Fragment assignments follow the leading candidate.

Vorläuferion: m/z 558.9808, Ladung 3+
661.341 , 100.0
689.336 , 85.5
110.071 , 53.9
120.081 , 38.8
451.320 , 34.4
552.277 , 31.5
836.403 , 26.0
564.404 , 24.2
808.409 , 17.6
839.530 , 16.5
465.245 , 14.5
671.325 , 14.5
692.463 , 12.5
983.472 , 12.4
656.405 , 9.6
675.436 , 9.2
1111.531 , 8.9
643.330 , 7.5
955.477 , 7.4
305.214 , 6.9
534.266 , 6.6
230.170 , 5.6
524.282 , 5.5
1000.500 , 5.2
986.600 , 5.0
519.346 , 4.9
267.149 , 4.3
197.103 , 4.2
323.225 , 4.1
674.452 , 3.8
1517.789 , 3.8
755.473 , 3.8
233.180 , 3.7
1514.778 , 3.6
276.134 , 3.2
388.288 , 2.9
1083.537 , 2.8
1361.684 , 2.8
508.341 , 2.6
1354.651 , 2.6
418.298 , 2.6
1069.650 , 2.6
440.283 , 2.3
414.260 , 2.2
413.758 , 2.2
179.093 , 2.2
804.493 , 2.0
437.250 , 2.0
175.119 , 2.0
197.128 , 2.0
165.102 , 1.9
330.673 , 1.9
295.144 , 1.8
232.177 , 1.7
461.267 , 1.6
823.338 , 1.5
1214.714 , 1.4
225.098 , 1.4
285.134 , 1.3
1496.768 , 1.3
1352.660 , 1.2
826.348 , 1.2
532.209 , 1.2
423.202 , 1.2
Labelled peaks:
451.320	y1+ +K[TMTpro]
564.404	y2+ +L
692.463	y3+ +Q
839.530	y4+ +F
986.600	y5+ +F
465.245	b1+ +[TMTpro]-C[Carbamidomethyl]
552.277	b2+ +S
689.336	b3+ +H
836.403	b4+ +F
983.472	b5+ +F
1111.531	b6+ +Q
674.452	y3-H2O+
675.436	y3-NH3+
534.266	b2-H2O+
671.325	b3-H2O+
437.250	a1+
524.282	a2+
661.341	a3+
808.409	a4+
955.477	a5+
1083.537	a6+
197.103	int(SH-CO)
225.098	int(SH)
267.149	int(FF-CO)
276.134	int(FQ)
285.134	int(HF)
295.144	int(FF)
423.202	int(FFQ)
110.071	imm H
120.081	imm F
305.214	whole tag
Likeliest peptide: [TMTpro]-C[Carbamidomethyl]SHFFQLK[TMTpro] [99%]
Elemental formula: C65[13C]14H121N15[15N]4O18S
Precursor error: -0.2 ppm
Explained intensity: 85%
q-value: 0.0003

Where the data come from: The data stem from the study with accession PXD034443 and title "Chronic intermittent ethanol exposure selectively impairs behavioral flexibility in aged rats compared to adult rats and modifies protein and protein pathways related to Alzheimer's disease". The material is from Rattus norvegicus. The sample: material: hippocampus; time: aged (70 weeks old at start); tmt mix: ethanol gavage and water gavage rats; fraction: 18. The sample was digested using trypsin. Instrument: Q Exactive HF.